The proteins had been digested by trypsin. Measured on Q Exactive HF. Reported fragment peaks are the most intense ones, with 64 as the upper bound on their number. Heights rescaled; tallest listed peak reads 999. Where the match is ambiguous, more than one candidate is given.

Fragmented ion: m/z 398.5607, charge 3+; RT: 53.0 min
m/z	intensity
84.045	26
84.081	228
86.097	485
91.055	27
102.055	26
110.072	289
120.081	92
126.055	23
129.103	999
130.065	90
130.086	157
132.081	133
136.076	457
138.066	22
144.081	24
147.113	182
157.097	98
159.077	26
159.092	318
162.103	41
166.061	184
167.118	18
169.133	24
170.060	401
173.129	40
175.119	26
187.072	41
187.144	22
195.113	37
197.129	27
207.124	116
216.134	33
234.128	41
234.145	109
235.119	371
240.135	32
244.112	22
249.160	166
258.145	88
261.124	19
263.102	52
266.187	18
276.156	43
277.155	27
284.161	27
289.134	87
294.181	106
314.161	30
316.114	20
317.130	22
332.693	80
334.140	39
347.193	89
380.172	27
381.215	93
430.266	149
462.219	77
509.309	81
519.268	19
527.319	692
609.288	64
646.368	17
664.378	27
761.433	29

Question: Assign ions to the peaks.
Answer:
84.081 → immonium K-NH3
86.097 → immonium L/I
110.072 → immonium H
129.103 → a2
130.086 → y1-NH3
136.076 → immonium Y
147.113 → y1
157.097 → b2
167.118 → int PP-CO
169.133 → int PV-CO
195.113 → int PP
197.129 → int PV
207.124 → y4-NH3^2+
216.134 → y2-H2O
234.145 → y2
235.119 → int PH
249.160 → int IY-CO
261.124 → int YP
277.155 → int IY
284.161 → int PVS
294.181 → int PPV
332.693 → y6^2+
381.215 → y7^2+
430.266 → y4
509.309 → y5-H2O
527.319 → y5
646.368 → y6-H2O
664.378 → y6
761.433 → y7

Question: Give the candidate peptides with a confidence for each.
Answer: GVIYPHPPVSK
How sure: 0.99